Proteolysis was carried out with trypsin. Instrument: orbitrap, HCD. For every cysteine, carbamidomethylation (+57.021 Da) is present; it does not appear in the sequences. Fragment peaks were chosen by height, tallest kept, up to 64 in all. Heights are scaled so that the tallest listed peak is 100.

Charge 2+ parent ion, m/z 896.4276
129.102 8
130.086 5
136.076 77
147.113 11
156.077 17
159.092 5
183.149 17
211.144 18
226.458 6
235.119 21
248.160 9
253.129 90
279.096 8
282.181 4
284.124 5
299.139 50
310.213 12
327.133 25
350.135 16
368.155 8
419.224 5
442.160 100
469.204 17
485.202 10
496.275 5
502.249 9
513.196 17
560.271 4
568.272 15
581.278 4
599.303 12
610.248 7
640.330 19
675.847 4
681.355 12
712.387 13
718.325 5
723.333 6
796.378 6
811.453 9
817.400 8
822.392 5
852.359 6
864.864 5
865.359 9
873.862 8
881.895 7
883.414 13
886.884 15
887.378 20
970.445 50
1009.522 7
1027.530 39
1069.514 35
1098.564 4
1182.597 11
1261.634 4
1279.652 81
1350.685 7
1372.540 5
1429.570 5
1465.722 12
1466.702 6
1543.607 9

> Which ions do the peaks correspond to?
  442.160 b3+
  253.129 y2+
  1279.652 y12+
  136.076 imm(Y)
  299.139 a2+
  970.445 y9+
  1069.514 y10+
  327.133 b2+
  235.119 y2-H2O+
  640.330 y12++
  211.144 internal PI
  156.077 y1+
  469.204 y4+
  513.196 b4+
  183.149 internal PI-CO
  350.135 internal YDA
  568.272 y5+
  883.414 y8+
  310.213 internal PIV
  599.303 internal PIVSSD
  681.355 y6+
  1465.722 y14+
  1182.597 y11+
  485.202 a4+
  368.155 y3+
  279.096 internal YD
  1350.685 y13+
  610.248 b5+
  723.333 b6+
  796.378 y7+
  284.124 internal DAP
  675.847 y13++
  282.181 internal API
  1261.634 y12-H2O+

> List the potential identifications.
- YYDAPIVSSDIVTDPH, probability 99%

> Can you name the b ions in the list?
b2, b3, b4, b5 and b6.

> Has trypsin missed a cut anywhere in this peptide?
The peptide contains none.

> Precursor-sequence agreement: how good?
Error +2.4 ppm vs. calculated m/z 896.4254.